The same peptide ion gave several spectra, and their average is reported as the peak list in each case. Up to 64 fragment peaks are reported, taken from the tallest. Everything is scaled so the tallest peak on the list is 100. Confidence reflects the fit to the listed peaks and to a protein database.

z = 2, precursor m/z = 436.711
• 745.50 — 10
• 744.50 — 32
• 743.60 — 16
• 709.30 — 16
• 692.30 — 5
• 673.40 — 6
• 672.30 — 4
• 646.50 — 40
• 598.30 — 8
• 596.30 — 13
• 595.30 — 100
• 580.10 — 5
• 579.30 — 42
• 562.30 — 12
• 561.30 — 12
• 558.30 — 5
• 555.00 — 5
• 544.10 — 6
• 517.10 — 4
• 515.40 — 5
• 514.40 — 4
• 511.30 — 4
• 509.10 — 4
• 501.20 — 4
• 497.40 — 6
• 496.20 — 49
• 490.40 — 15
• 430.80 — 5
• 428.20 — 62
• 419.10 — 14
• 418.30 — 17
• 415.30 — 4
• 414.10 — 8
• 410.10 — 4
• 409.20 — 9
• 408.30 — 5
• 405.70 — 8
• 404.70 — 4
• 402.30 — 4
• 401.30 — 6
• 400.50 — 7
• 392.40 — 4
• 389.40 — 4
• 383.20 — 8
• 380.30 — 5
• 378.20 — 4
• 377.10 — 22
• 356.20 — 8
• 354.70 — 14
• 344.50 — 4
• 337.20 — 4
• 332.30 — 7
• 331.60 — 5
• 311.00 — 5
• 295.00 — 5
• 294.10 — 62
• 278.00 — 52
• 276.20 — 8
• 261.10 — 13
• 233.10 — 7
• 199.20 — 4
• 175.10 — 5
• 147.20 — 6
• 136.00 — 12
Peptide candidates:
1. YNVSDFK (99%)
Mods: none
Chemical formula: C40H57N9O13
Share of listed intensity explained: 48%
Protein's organism: Schizosaccharomyces pombe
Residues the ladder does not order: none
Fragment assignments:
mz,ion
147.20,y1 +K
294.10,y2 +F
409.20,y3 +D
496.20,y4 +S
595.30,y5 +V
709.30,y6 +N
278.00,b2 +YN
377.10,b3 +V
579.30,b5 +SD
276.20,y2-H2O
692.30,y6-NH3
261.10,b2-NH3
378.20,b3 M+1
497.40,y4 M+1
596.30,y5 M+1

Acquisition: This sample is of Schizosaccharomyces pombe origin. Which fragmentation method? CID. Fragment masses are of low resolution, good to about 0.5 m/z.